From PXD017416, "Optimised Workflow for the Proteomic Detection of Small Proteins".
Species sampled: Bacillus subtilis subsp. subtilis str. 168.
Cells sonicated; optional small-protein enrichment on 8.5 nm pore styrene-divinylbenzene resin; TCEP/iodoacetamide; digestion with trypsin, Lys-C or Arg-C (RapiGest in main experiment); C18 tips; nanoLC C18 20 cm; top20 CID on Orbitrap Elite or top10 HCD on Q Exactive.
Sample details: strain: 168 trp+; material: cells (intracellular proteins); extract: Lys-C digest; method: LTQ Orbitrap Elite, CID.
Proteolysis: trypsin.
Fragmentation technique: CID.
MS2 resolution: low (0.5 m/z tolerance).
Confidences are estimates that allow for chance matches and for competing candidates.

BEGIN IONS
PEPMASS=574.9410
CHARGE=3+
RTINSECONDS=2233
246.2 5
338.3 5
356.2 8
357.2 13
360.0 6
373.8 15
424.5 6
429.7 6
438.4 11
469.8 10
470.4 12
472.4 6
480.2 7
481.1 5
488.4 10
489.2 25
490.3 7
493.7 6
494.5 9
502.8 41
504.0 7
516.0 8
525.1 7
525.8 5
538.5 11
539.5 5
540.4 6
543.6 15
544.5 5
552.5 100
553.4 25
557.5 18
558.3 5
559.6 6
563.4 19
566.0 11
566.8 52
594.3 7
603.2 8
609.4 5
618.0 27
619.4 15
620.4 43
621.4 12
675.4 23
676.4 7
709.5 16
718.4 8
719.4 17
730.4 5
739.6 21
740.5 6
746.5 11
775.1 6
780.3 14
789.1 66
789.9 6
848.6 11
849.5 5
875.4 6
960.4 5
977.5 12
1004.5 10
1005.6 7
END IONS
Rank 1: GTSKQTEESGSEQVQK
P(correct): 0.75
Alternatives: none
Marked peaks: 789.1 [b15++], 675.4 [y12++ or b13++], 739.6 [y13++], 357.2 [y3-NH3 or b4-NH3], 718.4 [y6], 356.2 [b4-H2O or y3-H2O], 603.2 [b6], 246.2 [b3]